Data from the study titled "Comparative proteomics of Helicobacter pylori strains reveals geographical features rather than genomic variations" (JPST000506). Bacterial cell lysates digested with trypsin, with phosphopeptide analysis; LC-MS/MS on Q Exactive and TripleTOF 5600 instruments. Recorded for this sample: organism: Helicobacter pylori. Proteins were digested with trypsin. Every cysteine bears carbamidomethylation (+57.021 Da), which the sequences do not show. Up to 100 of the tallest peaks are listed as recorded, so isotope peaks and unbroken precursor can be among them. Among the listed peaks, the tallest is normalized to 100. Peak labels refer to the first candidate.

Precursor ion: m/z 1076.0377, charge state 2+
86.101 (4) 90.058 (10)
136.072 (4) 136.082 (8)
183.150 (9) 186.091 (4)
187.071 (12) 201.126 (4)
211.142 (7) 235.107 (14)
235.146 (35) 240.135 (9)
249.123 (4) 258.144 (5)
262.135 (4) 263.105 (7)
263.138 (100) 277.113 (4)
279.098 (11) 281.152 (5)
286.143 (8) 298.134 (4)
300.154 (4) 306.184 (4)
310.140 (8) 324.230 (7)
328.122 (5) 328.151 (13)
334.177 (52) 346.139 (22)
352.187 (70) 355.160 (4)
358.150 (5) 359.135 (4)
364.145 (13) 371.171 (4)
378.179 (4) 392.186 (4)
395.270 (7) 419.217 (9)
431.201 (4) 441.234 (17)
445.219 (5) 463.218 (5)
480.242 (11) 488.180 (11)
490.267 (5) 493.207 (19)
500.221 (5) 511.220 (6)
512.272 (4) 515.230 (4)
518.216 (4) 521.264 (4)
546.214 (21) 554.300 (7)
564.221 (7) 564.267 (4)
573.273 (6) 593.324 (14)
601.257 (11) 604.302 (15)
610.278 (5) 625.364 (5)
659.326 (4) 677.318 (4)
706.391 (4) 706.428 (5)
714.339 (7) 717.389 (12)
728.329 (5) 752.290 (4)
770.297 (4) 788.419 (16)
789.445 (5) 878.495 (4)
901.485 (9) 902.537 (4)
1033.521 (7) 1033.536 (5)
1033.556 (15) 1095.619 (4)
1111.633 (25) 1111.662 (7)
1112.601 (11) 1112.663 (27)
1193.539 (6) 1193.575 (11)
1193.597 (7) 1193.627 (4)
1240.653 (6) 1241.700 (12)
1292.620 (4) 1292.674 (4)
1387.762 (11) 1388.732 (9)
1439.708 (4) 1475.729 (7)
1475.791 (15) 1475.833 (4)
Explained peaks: b2 = 187.071; a3 = 258.144; b3 = 286.143; y4 = 419.217; b4-H2O = 431.201; y5 = 490.267; b5-H2O = 546.214; b5 = 564.221; y6 = 604.302; b6 = 677.318; y7 = 717.389; y8 = 788.419; y11 = 1111.633; y13 = 1387.762
Proposed sequence: EGVYDLSFEPILALNANASK
Probability correct: 99%
Modified residues: none | Molecular formula: C97H151N23O32 | Monoisotopic mass: 2150.0895 Da | Intensity explained: 15% | Backbone bonds with an ion: 11 of 19 | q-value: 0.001 | From protein: Aminopeptidase HP_1037 (HP_1037, O25681) | Taxon: Helicobacter pylori | Precursor neutral mass: 2150.061 Da